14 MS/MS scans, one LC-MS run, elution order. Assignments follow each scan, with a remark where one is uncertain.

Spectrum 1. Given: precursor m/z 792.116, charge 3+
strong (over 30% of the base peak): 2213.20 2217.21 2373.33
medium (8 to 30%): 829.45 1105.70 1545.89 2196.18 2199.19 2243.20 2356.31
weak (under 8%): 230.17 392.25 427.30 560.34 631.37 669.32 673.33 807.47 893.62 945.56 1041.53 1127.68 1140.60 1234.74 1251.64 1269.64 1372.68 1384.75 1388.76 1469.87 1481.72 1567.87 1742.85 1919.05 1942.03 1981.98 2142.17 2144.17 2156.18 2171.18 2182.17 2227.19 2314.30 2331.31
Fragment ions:
| m/z | ion |
|---|---|
| 807.47 | y5 |
| 893.62 | b2 |
| 1041.53 | y7 |
| 1105.70 | b4 |
| 1140.60 | y8 |
| 1234.74 | b5 |
| 1251.64 | y9-H2O |
| 1269.64 | y9 |
| 1481.72 | y11 |
| 1567.87 | b8 |
Interpretation: [TMTpro]-K[TMTpro]RPDEVPDAGPMK[TMTpro] plus a sodium ion in place of a proton (+21.982 Da), site not determined (confidence 40%)

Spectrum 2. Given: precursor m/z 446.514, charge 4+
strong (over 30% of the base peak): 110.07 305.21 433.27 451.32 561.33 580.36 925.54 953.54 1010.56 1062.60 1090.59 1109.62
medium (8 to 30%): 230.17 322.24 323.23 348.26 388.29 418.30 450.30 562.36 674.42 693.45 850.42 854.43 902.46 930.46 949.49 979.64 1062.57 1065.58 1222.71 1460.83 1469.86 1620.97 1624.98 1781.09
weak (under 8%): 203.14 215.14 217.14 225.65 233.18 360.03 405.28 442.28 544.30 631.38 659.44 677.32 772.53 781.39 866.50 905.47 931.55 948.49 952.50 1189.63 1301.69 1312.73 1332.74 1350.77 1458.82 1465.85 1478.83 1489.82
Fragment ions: -
Interpretation: no confident match

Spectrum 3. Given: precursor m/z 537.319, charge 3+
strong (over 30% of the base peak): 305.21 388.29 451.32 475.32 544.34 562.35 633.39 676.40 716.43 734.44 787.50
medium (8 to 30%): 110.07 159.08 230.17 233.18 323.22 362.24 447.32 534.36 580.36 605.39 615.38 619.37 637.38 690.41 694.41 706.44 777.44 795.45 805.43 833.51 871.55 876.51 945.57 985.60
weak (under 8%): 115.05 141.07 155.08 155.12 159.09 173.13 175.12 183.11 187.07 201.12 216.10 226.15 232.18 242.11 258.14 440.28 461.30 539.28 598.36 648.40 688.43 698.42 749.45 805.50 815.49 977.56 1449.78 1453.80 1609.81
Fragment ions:
| m/z | ion |
|---|---|
| 115.05 | internal GG |
| 141.07 | internal SA-H2O |
| 159.08 | internal SA |
| 173.13 | internal LS-CO |
| 183.11 | internal LS-H2O |
| 201.12 | internal LS |
| 216.10 | internal TGG |
| 258.14 | internal VTG |
| 305.21 | intact tag |
| 362.24 | b1 |
| 447.32 | a2 |
| 451.32 | y1 |
| 475.32 | b2 |
| 534.36 | a3 |
| 544.34 | b3-H2O |
| 562.35 | b3 |
| 605.39 | a4 |
| 615.38 | b4-H2O |
| 619.37 | y3 |
| 633.39 | b4 |
| 676.40 | y4 |
| 706.44 | a5 |
| 716.43 | b5-H2O |
| 734.44 | b5 |
| 777.44 | y5 |
| 815.49 | b6-H2O |
| 833.51 | b6 |
| 876.51 | y6 |
| 977.56 | y7 |
Interpretation: [TMTpro]-GLSATVTGGQ[Ammonia-loss]K[TMTpro] (confidence 55%)

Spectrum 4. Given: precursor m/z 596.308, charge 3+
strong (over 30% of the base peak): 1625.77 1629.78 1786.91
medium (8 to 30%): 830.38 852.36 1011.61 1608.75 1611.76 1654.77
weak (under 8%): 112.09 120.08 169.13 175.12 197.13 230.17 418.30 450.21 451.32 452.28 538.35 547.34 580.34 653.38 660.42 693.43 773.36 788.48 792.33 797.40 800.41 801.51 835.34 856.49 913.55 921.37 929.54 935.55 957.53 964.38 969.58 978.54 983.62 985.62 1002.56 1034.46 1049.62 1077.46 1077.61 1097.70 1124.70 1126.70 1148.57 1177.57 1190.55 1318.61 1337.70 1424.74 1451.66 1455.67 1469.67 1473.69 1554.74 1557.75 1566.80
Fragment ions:
| m/z | ion |
|---|---|
| 112.09 | R-NH3 immonium |
| 120.08 | F immonium |
| 175.12 | y1 |
| 450.21 | y4 |
| 452.28 | b1 |
| 580.34 | b2 |
| 693.43 | b3 |
| 773.36 | y7 |
| 830.38 | y8 |
| 929.54 | a5 |
| 957.53 | b5 |
| 964.38 | y9-NH3 |
| 1077.46 | y10-NH3 |
| 1190.55 | y11-NH3 |
| 1318.61 | y12-NH3 |
| 1337.70 | b9 |
| 1424.74 | b10 |
| 1786.91 | precursor |
Interpretation: [TMTpro]-FQLLEGPPESMGR with a sodium ion in place of a proton (+21.982 Da) (unlocalised) (confidence 40%)

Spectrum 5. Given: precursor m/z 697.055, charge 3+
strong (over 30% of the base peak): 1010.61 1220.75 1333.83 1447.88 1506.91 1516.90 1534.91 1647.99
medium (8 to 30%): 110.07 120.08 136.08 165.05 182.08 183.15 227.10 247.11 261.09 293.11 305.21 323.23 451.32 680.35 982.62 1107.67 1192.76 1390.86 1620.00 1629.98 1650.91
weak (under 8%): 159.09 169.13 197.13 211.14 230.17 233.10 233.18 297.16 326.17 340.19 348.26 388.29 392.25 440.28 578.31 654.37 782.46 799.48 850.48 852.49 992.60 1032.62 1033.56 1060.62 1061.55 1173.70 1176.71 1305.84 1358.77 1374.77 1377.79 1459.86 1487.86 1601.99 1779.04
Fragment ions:
| m/z | ion |
|---|---|
| 136.08 | Y immonium |
| 182.08 | y1 |
| 183.15 | internal PL-CO |
| 211.14 | internal PL |
| 233.10 | internal ME-CO |
| 261.09 | internal ME |
| 293.11 | y2-H2O |
| 305.21 | intact tag |
| 392.25 | b1 |
| 578.31 | b3 |
| 982.62 | a4 |
| 992.60 | b4-H2O |
| 1010.61 | b4 |
| 1107.67 | b5 |
| 1192.76 | a6 |
| 1220.75 | b6 |
| 1305.84 | a7 |
| 1333.83 | b7 |
| 1390.86 | b8 |
| 1447.88 | b9 |
| 1506.91 | a10 |
| 1516.90 | b10-H2O |
| 1534.91 | b10 |
| 1620.00 | a11 |
| 1629.98 | b11-H2O |
| 1647.99 | b11 |
| 1779.04 | b12 |
Interpretation: [TMTpro]-SGEK[TMTpro]PLLGGSLMEY (confidence 99%)
Calculated mass: 2088.1422 Da
Bonds covered: 12 of 13

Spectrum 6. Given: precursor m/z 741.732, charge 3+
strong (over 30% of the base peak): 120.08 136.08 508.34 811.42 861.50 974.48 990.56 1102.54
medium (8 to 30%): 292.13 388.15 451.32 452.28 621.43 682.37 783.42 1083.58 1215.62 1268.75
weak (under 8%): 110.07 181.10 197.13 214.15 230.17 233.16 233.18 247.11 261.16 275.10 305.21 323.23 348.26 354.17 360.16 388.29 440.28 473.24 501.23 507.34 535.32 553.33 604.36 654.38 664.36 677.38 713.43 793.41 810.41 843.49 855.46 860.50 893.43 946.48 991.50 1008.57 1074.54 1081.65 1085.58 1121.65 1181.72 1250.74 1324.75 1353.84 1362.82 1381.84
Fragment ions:
| m/z | ion |
|---|---|
| 120.08 | F immonium |
| 136.08 | Y immonium |
| 233.16 | internal LF-CO |
| 261.16 | internal LF |
| 292.13 | internal YQ |
| 305.21 | intact tag |
| 354.17 | internal EE[Dehydrated]L |
| 388.15 | internal FEE[Dehydrated] |
| 451.32 | y1 |
| 452.28 | b1 |
| 501.23 | internal LFEE[Dehydrated] |
| 508.34 | y2 |
| 535.32 | b2-H2O |
| 553.33 | b2 |
| 621.43 | y3 |
| 654.38 | a3 |
| 664.36 | b3-H2O |
| 682.37 | b3 |
| 783.42 | a4 |
| 793.41 | b4-H2O |
| 811.42 | b4 |
| 843.49 | y5-H2O |
| 861.50 | y5 |
| 946.48 | a5 |
| 974.48 | b5 |
| 990.56 | y6-H2O |
| 1008.57 | y6 |
| 1074.54 | a6 |
| 1102.54 | b6 |
| 1121.65 | y7 |
| 1215.62 | b7 |
Interpretation: [TMTpro]-FTEEYQLFEE[Dehydrated]LGK[TMTpro] (confidence 45%); [TMTpro]-FTEEYQLFE[Dehydrated]ELGK[TMTpro] (confidence 45%)
The peaks do not settle the modification site.

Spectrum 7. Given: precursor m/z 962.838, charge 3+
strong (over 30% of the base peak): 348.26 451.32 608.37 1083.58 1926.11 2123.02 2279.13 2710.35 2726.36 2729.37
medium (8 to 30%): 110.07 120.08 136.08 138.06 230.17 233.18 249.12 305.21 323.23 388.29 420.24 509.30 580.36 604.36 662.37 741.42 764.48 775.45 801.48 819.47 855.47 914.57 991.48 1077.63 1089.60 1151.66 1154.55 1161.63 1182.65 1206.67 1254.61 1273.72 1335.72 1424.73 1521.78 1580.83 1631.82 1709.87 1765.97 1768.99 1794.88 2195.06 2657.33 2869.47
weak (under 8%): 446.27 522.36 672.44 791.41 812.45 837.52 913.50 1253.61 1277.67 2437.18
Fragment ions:
| m/z | ion |
|---|---|
| 120.08 | F immonium |
| 136.08 | Y immonium |
| 305.21 | intact tag |
| 451.32 | y1 |
| 509.30 | b2 |
| 580.36 | y2 |
| 608.37 | b3 |
| 764.48 | y4 |
| 819.47 | b5 |
| 1254.61 | y19-NH3^2 |
| 1277.67 | y8 |
| 1424.73 | y9 |
| 1580.83 | y11 |
| 1709.87 | y12 |
| 2123.02 | b16 |
| 2279.13 | y17 |
Interpretation: [TMTpro]-GFVPNMQVEGVFYVNDALEK[TMTpro] + a sodium ion in place of a proton (+21.982 Da) (site open) (confidence 90%)

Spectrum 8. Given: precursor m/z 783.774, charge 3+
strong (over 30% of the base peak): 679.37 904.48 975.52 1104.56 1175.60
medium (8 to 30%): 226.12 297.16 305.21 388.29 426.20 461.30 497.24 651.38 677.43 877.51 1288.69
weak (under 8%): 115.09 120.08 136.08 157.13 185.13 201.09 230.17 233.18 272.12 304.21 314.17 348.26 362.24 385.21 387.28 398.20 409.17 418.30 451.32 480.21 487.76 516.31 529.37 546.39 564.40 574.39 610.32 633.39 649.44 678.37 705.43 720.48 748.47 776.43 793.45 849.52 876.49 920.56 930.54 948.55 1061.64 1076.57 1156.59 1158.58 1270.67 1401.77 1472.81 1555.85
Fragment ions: -
Interpretation: no reliable match

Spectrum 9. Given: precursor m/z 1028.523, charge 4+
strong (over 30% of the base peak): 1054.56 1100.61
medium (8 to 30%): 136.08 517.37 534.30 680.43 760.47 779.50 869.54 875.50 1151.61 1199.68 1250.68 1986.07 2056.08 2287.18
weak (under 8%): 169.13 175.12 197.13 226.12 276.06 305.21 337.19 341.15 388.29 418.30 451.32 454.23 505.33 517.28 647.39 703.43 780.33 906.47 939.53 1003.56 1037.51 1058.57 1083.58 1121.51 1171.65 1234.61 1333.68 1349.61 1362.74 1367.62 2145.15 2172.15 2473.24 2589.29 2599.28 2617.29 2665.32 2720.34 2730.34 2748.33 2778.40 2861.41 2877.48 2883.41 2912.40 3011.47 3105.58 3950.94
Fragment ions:
| m/z | ion |
|---|---|
| 136.08 | Y immonium |
| 169.13 | internal PV-CO |
| 175.12 | y1 |
| 197.13 | internal PV |
| 226.12 | internal PQ |
| 276.06 | internal C[Carbamidomethyl]D |
| 305.21 | intact tag |
| 341.15 | internal PQD |
| 418.30 | b1 |
| 454.23 | internal PQDL |
| 517.28 | y4-NH3 |
| 517.37 | b2 |
| 534.30 | y4 |
| 647.39 | y5 |
| 680.43 | b3 |
| 760.47 | y6 |
| 779.50 | b4 |
| 875.50 | y7 |
| 939.53 | b5 |
| 1003.56 | y8 |
| 1054.56 | b6 |
| 1083.58 | y9-NH3 |
| 1100.61 | y9 |
| 1151.61 | b7 |
| 1199.68 | y10 |
| 1250.68 | b8 |
| 1362.74 | y11 |
| 1986.07 | b12 |
| 2172.15 | b13 |
| 2287.18 | b14 |
| 2473.24 | b16 |
| 2589.29 | a18 |
| 2599.28 | b18-H2O |
| 2617.29 | b18 |
| 2720.34 | a19 |
| 2730.34 | b19-H2O |
| 2748.33 | b19 |
Interpretation: [TMTpro]-LVYVC[Carbamidomethyl]DPVMGDK[TMTpro]WN[Deamidated]GEGSMYVPQDLLPVYR selected as M+1 (confidence 90%)
Calculated mass: 4109.0598 Da
Bonds covered: 22 of 29

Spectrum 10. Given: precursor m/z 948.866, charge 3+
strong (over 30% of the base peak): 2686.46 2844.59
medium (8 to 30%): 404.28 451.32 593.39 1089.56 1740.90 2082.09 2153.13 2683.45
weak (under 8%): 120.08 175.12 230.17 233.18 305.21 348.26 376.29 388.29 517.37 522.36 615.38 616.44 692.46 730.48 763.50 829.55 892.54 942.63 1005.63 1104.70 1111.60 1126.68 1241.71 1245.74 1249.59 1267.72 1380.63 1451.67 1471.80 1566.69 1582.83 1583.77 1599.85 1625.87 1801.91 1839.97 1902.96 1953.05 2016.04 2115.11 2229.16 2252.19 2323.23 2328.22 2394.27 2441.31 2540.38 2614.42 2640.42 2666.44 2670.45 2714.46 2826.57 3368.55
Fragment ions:
| m/z | ion |
|---|---|
| 305.21 | intact tag |
| 376.29 | a1 |
| 404.28 | b1 |
| 451.32 | y1 |
| 517.37 | b2 |
| 522.36 | y2 |
| 593.39 | y3 |
| 616.44 | b3 |
| 692.46 | y4 |
| 730.48 | b4 |
| 763.50 | y5 |
| 829.55 | b5 |
| 892.54 | y6 |
| 942.63 | b6 |
| 1005.63 | y7 |
| 1104.70 | y8 |
| 1245.74 | b9 |
| 1471.80 | y11 |
| 1582.83 | y12-NH3 |
| 1599.85 | y12 |
| 1625.87 | b12 |
| 1740.90 | b13 |
| 1801.91 | y14 |
| 1839.97 | b14 |
| 1902.96 | y15 |
| 1953.05 | b15 |
| 2016.04 | y16 |
| 2082.09 | b16 |
| 2115.11 | y17 |
| 2153.13 | b17 |
| 2229.16 | y18 |
| 2252.19 | b18 |
| 2323.23 | b19 |
| 2328.22 | y19 |
| 2394.27 | b20 |
| 2441.31 | y20 |
| 2844.59 | precursor |
Interpretation: [TMTpro]-VLVNVLTSDQTEDVLEAVAAK[TMTpro] with a sodium ion in place of a proton (+21.982 Da); the site is not settled (confidence 90%)

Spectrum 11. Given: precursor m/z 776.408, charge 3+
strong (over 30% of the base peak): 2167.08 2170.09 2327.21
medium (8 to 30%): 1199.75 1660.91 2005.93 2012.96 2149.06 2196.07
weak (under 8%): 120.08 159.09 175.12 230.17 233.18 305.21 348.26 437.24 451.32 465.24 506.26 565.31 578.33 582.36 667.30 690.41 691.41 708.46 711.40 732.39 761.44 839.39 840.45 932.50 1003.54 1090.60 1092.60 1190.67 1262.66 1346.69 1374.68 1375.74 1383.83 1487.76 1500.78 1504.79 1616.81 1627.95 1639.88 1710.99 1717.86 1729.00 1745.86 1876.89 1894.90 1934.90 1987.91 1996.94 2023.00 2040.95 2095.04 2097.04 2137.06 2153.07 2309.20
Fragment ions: -
Interpretation: no reliable match

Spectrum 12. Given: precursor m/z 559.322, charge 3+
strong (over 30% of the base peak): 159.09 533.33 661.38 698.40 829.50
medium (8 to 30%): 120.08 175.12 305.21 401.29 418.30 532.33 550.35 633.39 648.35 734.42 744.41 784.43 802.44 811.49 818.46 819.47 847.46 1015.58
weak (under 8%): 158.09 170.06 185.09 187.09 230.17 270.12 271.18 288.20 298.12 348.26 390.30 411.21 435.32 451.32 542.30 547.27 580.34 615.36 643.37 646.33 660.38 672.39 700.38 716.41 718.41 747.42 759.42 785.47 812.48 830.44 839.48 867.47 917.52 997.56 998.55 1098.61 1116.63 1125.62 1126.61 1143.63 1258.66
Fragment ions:
| m/z | ion |
|---|---|
| 158.09 | y1-NH3 |
| 159.09 | W immonium |
| 175.12 | y1 |
| 185.09 | internal T[Dehydrated]T |
| 271.18 | y2-NH3 |
| 288.20 | y2 |
| 305.21 | intact tag |
| 390.30 | a1 |
| 401.29 | y3 |
| 418.30 | b1 |
| 532.33 | y4 |
| 533.33 | b2 |
| 615.36 | y5-H2O |
| 643.37 | b3-H2O |
| 661.38 | b3 |
| 698.40 | y6-H2O |
| 716.41 | y6 |
| 811.49 | y7-H2O |
| 812.48 | y7-NH3 |
| 819.47 | a4 |
| 829.50 | y7 |
| 830.44 | b4-NH3 |
| 847.46 | b4 |
| 997.56 | y8-H2O |
| 998.55 | y8-NH3 |
| 1015.58 | y8 |
| 1125.62 | y9-H2O |
| 1143.63 | y9 |
| 1258.66 | y10 |
Interpretation: [TMTpro]-LDQWLT[Dehydrated]TMLLR (confidence 70%); [TMTpro]-LDQWLTT[Dehydrated]MLLR (confidence 10%)
The peaks do not settle the modification site.

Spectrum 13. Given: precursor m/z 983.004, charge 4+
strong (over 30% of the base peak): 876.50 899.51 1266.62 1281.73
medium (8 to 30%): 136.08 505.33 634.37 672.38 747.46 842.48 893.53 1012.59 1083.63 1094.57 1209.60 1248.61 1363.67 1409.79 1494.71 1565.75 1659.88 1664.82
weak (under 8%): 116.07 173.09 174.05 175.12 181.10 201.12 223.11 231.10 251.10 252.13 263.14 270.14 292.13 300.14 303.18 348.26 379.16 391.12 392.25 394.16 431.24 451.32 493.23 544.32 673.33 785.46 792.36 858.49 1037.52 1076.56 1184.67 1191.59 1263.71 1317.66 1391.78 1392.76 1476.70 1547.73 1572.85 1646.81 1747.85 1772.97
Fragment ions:
| m/z | ion |
|---|---|
| 136.08 | Y immonium |
| 173.09 | internal TA |
| 175.12 | y1 |
| 201.12 | internal VT |
| 223.11 | internal SY-CO |
| 231.10 | internal TE |
| 251.10 | internal SY |
| 252.13 | internal PTA-H2O |
| 263.14 | internal YV |
| 270.14 | internal PTA |
| 292.13 | internal YQ |
| 300.14 | internal PMA |
| 303.18 | y2 |
| 379.16 | internal SYQ |
| 391.12 | internal W[Dioxidation]DG |
| 392.25 | b1 |
| 394.16 | internal TEY |
| 431.24 | y3 |
| 493.23 | internal VTEY |
| 505.33 | b2 |
| 544.32 | y4 |
| 634.37 | b3 |
| 672.38 | y5 |
| 747.46 | b4 |
| 785.46 | y6 |
| 842.48 | y7 |
| 858.49 | b5-H2O |
| 876.50 | b5 |
| 899.51 | y8 |
| 1012.59 | y9 |
| 1076.56 | b6-H2O |
| 1083.63 | y10 |
| 1094.57 | b6 |
| 1184.67 | y11 |
| 1191.59 | b7-H2O |
| 1209.60 | b7 |
| 1248.61 | b8-H2O |
| 1263.71 | y12-H2O |
| 1266.62 | b8 |
| 1281.73 | y12 |
| 1363.67 | b9 |
| 1391.78 | y13-H2O |
| 1392.76 | y13-NH3 |
| 1409.79 | y13 |
| 1476.70 | b10-H2O |
| 1494.71 | b10 |
| 1547.73 | b11-H2O |
| 1565.75 | b11 |
| 1572.85 | y14 |
| 1646.81 | b12-H2O |
| 1659.88 | y15 |
| 1664.82 | b12 |
| 1747.85 | b13-H2O |
| 1772.97 | y16 |
Interpretation: [TMTpro]-SIELEW[Dioxidation]DGPMAVTEYVISYQPTALGGLQLQQR (confidence 90%)
Calculated mass: 3927.9889 Da
Bonds covered: 28 of 31

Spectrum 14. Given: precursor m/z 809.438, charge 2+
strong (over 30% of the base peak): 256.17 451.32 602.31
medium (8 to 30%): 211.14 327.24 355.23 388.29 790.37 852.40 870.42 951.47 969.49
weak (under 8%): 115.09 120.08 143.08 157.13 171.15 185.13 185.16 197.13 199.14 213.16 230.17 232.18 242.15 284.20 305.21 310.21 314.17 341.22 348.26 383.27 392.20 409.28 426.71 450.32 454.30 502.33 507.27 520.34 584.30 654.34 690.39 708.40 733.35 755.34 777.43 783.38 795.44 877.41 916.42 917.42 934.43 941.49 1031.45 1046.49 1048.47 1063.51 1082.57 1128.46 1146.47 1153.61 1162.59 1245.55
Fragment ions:
| m/z | ion |
|---|---|
| 120.08 | F immonium |
| 305.21 | intact tag |
| 507.27 | b2 |
| 654.34 | b3 |
| 783.38 | b4 |
| 852.40 | b5-H2O |
| 870.42 | b5 |
| 941.49 | a6 |
| 951.47 | b6-H2O |
| 969.49 | b6 |
| 1082.57 | b7 |
| 1153.61 | b8 |
Interpretation: [TMTpro]-SDFESVLALVAY (confidence 99%)
Calculated mass: 1616.8622 Da
Bonds covered: 7 of 11

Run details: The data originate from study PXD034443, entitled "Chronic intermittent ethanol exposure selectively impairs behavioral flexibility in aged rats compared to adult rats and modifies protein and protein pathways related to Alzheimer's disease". Source organism: Rattus norvegicus. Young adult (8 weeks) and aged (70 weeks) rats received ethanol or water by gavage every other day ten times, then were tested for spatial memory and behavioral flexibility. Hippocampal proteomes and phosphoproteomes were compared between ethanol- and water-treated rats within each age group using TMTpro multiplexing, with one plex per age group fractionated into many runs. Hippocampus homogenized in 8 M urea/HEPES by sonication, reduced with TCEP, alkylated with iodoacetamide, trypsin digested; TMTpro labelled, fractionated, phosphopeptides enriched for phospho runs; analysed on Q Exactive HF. Digested with trypsin. Instrument of acquisition: Q Exactive HF.